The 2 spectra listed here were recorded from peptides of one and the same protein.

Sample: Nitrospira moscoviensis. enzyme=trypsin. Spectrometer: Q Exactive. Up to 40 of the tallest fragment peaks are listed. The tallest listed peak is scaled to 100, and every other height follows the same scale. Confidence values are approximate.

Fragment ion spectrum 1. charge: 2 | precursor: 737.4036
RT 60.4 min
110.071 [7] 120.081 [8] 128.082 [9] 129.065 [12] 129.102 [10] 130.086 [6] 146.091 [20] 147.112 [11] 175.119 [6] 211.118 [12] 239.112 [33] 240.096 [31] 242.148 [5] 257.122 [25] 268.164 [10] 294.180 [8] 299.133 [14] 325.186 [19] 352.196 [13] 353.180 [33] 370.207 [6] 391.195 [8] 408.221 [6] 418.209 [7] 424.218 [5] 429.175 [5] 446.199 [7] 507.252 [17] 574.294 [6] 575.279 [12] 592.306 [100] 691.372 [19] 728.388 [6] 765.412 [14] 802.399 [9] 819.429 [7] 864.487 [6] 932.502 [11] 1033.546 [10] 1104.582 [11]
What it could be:
* QQIATLQVPSNFK, almost certain
Annotation: 120.081 [imm F] | 129.102 [y1-H2O] | 130.086 [y1-NH3] | 147.112 [y1] | 239.112 [b2-H2O] | 240.096 [b2-NH3] | 242.148 [int. QI] | 257.122 [b2] | 294.180 [y2] | 299.133 [int. PSN] | 325.186 [int. QVP] | 352.196 [b3-H2O] | 353.180 [b3-NH3] | 370.207 [b3] | 391.195 [y3-NH3] | 408.221 [y3] | 424.218 [b4-NH3] | 446.199 [int. PSNF] | 574.294 [y5-H2O] | 575.279 [y5-NH3] | 592.306 [y5] | 691.372 [y6] | 728.388 [prec-H2O++] | 765.412 [b7-H2O] | 802.399 [y7-NH3] | 819.429 [y7] | 864.487 [b8-H2O] | 932.502 [y8] | 1033.546 [y9] | 1104.582 [y10]

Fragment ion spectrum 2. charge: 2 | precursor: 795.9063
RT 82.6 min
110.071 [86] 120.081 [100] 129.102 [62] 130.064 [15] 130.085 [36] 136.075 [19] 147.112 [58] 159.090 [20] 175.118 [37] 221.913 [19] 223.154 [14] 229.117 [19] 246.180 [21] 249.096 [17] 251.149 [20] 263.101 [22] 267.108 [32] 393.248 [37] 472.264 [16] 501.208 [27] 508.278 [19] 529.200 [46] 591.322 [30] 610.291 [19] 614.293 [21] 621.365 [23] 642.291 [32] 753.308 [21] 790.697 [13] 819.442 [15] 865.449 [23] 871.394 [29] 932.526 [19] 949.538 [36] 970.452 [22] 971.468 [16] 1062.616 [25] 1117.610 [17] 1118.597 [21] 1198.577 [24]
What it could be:
* FDEHLTQVLDFVK, almost certain
Annotation: 110.071 [imm H] | 120.081 [imm F] | 129.102 [y1-H2O] | 130.085 [y1-NH3] | 147.112 [y1] | 223.154 [int. HL-CO] | 229.117 [int. LD] | 246.180 [y2] | 249.096 [int. EH-H2O] | 251.149 [int. HL] | 263.101 [b2] | 267.108 [int. EH] | 393.248 [y3] | 501.208 [a4] | 508.278 [y4] | 529.200 [b4] | 614.293 [a5] | 621.365 [y5] | 642.291 [b5] | 871.394 [b7] | 932.526 [y8-NH3] | 949.538 [y8] | 970.452 [b8] | 1062.616 [y9] | 1198.577 [b10]

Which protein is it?
Three-Cys-motif partner protein TcmP (NITMOv2_3048, A0A0K2GFT0).

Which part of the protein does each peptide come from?
QQIATLQVPSNFK (94-106), FDEHLTQVLDFVK (114-126).

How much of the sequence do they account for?
The peptides include 26 of the 364 residues of the protein (7%).